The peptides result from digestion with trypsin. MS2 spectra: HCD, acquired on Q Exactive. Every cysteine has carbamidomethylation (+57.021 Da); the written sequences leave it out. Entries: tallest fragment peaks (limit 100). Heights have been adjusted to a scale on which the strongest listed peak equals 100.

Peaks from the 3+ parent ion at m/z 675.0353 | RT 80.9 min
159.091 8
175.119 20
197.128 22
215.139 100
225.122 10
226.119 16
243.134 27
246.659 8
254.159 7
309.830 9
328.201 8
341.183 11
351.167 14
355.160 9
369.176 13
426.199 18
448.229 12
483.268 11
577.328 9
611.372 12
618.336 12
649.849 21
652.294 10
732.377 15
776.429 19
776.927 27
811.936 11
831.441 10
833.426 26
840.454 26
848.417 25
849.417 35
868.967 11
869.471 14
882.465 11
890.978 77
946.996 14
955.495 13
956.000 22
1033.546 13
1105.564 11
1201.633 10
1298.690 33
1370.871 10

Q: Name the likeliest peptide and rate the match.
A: LETGAPRPPATVTNAVSWR
Conf.: high, 99%
Other candidates: none

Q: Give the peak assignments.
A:
y1	175.119
y3	448.229
y5	618.336
y6	732.377
y7	833.426
y9	1033.546
y11	1201.633
y12	1298.690
y12++	649.849
y14++	776.429
y15++	811.936
y16++	840.454
y17++	890.978
y18++	955.495
b2	243.134
y16-H2O++	831.441
y17-NH3++	882.465
y18-NH3++	946.996
b2-H2O	225.122
a2	215.139
internal GAP	226.119
internal PR	254.159
imm(W)	159.091
y14++ 13C	776.927
y18++ 13C	956.000

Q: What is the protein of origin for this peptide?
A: AP-1 complex subunit mu-1 (AP1M1, Q9BXS5), residues 142 to 160.